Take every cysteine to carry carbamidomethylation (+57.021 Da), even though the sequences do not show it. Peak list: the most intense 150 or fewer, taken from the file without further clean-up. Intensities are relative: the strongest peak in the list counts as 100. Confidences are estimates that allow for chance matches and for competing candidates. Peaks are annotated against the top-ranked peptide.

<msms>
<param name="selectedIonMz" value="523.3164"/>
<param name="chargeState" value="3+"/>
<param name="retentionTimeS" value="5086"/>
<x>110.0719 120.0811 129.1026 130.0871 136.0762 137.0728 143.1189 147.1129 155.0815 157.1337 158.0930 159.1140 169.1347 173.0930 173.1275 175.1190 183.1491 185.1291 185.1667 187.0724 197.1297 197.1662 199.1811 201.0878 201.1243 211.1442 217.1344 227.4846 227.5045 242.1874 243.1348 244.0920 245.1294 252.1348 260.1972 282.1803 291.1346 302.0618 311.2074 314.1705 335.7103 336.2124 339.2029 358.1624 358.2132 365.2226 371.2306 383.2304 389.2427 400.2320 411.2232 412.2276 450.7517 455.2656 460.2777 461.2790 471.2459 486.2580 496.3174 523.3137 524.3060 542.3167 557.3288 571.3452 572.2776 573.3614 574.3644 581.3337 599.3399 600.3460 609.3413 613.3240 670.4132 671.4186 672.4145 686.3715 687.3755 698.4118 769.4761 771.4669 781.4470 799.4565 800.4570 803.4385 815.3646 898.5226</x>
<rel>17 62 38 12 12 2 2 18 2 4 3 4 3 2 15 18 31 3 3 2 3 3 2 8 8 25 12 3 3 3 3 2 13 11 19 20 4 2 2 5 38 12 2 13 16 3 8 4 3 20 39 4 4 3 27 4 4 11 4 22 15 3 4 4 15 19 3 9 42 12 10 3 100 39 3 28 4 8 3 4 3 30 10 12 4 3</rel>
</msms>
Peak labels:
- y1, 147.1129
- y2, 260.1972
- y3, 389.2427
- y4, 460.2777
- y5, 573.3614
- y6, 670.4132
- y6++, 335.7103
- y7, 769.4761
- b2, 201.1243
- b5, 557.3288
- b6, 686.3715
- b7, 799.4565
- b7++, 400.2320
- b8, 898.5226
- y1-H2O, 129.1026
- y1-NH3, 130.0871
- y2-H2O, 242.1874
- y3-H2O, 371.2306
- b3-H2O, 311.2074
- b7-H2O, 781.4470
- a2, 173.1275
- a7, 771.4669
- prec+++, 523.3137
- int PLA, 282.1803
- int LAE, 314.1705
- int LN[Deamidated]E, 358.1624
- int PLAE, 411.2232
- int LN[Deamidated]EL, 471.2459
- int KLN[Deamidated]E, 486.2580
- int PLAEL, 524.3060
- y6++ isotope, 336.2124
- int PLAE isotope, 412.2276
- y4 isotope, 461.2790
- y5 isotope, 574.3644
- y6 isotope, 671.4186
- b6 isotope, 687.3755
- b7 isotope, 800.4570
Interpretation: TVKLN[Deamidated]ELVPLAELK
Conf.: 98%
Other possibilities: none in contention
Mods: deamidation on N5; Monoisotopic mass: 1566.9233 Da; Share of listed intensity explained: 59%; Bond coverage: 10 of 13; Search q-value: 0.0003; Source protein: Myo-inositol-1-phosphate synthase (MXAN_0452, Q1DF51); Position in protein: 62-75; Species: Myxococcus xanthus

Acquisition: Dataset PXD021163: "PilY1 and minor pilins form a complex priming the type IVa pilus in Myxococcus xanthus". Source organism: Myxococcus xanthus DK 1622. Sample conditions: strain: DK1622 derivative. Proteolysis was carried out with trypsin. The data come from Q Exactive.